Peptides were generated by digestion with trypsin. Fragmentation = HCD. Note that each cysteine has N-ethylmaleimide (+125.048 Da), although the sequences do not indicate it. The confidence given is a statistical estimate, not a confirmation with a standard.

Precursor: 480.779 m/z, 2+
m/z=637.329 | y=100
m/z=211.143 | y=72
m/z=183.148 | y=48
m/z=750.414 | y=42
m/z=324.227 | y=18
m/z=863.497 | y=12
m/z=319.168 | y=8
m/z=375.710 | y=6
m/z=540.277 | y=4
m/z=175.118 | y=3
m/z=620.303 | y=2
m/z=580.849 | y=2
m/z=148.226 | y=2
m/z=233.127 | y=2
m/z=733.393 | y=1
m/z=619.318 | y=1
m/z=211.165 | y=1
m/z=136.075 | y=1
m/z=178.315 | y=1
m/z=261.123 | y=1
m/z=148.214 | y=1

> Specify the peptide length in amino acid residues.
Length: 8 residues.

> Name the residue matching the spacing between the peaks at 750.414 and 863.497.
Spacing 113.083 -> leucine or isoleucine (L/I), residue mass 113.084.

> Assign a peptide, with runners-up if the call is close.
1. PLLPYTTR [99%]

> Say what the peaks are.
637.33 y5, 211.14 b2, 183.15 a2, 750.41 y6, 324.23 b3, 863.50 y7, 319.17 y5(2+), 375.71 y6(2+), 540.28 y4, 175.12 y1, 620.30 y5-NH3, 233.13 int(PY-CO), 733.39 y6-NH3, 619.32 y5-H2O, 136.08 imm(Y), 261.12 int(PY)

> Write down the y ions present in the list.
y1, y4, y5, y6 and y7.

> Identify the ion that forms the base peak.
Assignment for m/z 637.329: y5, i.e. the last 5 residues (PYTTR), charge 1+.

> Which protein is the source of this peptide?
RHTO0S21e01508g1_1 (RHTO0S_21e01508g, A0A061BFZ4, Rhodotorula toruloides), residues 185 to 192; the same sequence is also encoded elsewhere (other genes: 2).

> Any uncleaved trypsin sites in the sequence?
No, none.